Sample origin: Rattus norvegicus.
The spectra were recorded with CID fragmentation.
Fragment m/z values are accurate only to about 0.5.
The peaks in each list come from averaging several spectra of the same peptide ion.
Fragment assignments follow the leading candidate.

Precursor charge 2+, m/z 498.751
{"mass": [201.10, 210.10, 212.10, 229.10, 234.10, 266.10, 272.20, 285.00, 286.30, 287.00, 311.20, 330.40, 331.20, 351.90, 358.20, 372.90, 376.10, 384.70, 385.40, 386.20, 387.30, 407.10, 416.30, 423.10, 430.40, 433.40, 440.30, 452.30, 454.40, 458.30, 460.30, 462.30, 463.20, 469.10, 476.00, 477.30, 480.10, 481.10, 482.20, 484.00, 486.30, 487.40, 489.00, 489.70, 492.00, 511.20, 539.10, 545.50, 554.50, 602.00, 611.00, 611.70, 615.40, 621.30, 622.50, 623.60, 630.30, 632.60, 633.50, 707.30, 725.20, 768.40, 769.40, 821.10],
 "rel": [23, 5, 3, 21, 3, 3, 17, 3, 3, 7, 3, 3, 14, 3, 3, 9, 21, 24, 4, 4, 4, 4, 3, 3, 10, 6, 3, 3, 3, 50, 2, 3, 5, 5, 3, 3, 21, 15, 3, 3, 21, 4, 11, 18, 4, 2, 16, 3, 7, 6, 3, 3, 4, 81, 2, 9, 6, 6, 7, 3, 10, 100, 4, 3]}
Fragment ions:
201.10 → a2
229.10 → b2
272.20 → y2
358.20 → b3-H2O
376.10 → b3
384.70 → y5^2+
458.30 → y3
489.70 → prec-H2O^2+
539.10 → b4
621.30 → y4
707.30 → b5-H2O
725.20 → b5
768.40 → y5
769.40 → y5 13C
Suggested sequence: DLFYWPR
Probability correct: 95%
Competing matches: none close
Share of listed intensity explained: 60%
From protein: Prosaposin receptor GPR37 (Gpr37, Q9QYC6)
Position in protein: 175-181
Protein's organism: Rattus norvegicus
Residues whose order the peaks leave open: D1-L2, P6-R7